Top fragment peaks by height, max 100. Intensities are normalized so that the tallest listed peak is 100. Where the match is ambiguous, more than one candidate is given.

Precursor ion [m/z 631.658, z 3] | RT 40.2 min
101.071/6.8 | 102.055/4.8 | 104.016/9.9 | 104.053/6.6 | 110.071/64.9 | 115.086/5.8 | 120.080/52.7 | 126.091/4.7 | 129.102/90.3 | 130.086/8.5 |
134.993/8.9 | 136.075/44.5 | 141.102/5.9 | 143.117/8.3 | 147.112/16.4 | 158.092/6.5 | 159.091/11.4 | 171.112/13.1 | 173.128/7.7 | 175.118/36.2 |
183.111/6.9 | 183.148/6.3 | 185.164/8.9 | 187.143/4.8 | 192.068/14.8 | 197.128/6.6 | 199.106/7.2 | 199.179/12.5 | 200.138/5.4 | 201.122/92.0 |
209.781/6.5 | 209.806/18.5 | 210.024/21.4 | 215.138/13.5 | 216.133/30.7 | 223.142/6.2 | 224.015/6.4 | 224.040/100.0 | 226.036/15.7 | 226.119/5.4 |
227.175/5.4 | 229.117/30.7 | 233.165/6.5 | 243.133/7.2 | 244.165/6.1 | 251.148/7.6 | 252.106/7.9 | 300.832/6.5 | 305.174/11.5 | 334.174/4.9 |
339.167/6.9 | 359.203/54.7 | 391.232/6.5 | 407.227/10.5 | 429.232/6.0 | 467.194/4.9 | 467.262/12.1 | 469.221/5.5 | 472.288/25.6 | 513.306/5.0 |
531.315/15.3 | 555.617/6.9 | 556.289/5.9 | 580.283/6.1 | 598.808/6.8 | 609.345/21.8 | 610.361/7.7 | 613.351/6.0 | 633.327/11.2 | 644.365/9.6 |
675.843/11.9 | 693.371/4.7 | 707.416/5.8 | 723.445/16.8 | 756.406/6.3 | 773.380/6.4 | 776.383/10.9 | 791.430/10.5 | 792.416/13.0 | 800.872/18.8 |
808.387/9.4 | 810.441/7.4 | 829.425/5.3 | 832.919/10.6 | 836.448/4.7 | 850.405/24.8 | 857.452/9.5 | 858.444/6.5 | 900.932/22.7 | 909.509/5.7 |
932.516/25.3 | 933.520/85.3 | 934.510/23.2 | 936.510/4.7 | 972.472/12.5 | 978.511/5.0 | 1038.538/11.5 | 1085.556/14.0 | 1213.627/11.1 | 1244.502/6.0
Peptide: DILSNHQIDTFHLPSR - 99%
Mods: none; Monoisotopic mass: 1891.9541 Da; Share of listed intensity explained: 34%; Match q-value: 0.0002
Fragment ions:
* 101.071 = Imm-Q
* 110.071 = Imm-H
* 120.080 = Imm-F
* 158.092 = y_1-NH3
* 175.118 = y_1
* 201.122 = a_2
* 229.117 = b_2
* 305.174 = y_5(2+)
* 359.203 = y_3
* 429.232 = b_4
* 467.194 = internal SNHQ
* 472.288 = y_4
* 555.617 = y_14(3+)
* 598.808 = y_10-NH3(2+)
* 609.345 = y_5
* 675.843 = y_11(2+)
* 756.406 = y_6
* 776.383 = y_13(2+)
* 808.387 = b_7
* 832.919 = y_14(2+)
* 857.452 = y_7
* 972.472 = y_8
* 1085.556 = y_9
* 1213.627 = y_10

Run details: Proteins were proteolysed with trypsin. Instrument for these spectra: Q Exactive HF.